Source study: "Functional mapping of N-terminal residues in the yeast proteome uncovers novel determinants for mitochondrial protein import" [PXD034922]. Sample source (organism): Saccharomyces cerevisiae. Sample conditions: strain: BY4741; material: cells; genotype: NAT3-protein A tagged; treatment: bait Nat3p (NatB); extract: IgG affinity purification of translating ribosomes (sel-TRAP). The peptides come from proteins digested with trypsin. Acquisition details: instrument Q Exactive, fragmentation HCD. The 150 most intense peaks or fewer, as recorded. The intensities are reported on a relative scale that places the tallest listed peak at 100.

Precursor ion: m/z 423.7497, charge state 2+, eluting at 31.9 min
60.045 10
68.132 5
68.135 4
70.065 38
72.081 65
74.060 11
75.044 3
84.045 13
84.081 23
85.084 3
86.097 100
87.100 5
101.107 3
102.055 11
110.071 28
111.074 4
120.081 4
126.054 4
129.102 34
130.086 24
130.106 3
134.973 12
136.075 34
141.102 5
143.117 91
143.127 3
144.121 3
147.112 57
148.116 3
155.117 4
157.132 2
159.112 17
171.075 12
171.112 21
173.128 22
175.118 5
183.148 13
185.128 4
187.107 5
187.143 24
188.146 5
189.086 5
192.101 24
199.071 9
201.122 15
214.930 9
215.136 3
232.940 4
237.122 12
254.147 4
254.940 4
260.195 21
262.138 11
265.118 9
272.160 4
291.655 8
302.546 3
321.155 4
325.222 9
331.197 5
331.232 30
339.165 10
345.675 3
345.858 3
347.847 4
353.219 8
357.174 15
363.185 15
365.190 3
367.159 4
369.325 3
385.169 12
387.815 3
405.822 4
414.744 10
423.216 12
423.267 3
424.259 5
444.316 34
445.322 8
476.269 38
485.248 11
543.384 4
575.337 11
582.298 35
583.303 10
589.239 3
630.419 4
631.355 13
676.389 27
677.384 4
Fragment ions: 147.112 [y(1) +K], 262.138 [y(2) +D], 363.185 [y(3) +T], 476.269 [y(4) +L], 575.337 [y(5) +V], 676.389 [y(6) +T], 171.112 [b(2) +GL], 272.160 [b(3) +T], 129.102 [y(1)-H2O], 130.086 [y(1)-NH3], 254.147 [b(3)-H2O], 353.219 [b(4)-H2O], 143.117 [a(2)], 414.744 [parent-H2O 2+], 173.128 [TV-CO internal], 187.143 [LT-CO internal], 201.122 [TV internal], 215.136 [LT internal], 72.081 [imm V], 74.060 [imm T], 84.081 [imm K-NH3], 86.097 [imm L/I], 101.107 [imm K], 85.084 [imm K-NH3 isotope], 87.100 [imm L/I isotope], 130.106 [y(1)-H2O isotope], 144.121 [a(2) isotope], 148.116 [y(1) isotope], 188.146 [LT-CO internal isotope]
Ranking:
1. GLTVLTDK (prob. 0.99)
Calculated mass: 845.4858 Da
Precursor error: -1.2 ppm
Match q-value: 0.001
From protein: Choline-phosphate cytidylyltransferase (PCT1, P13259)
Residues whose order the peaks leave open: G1-L2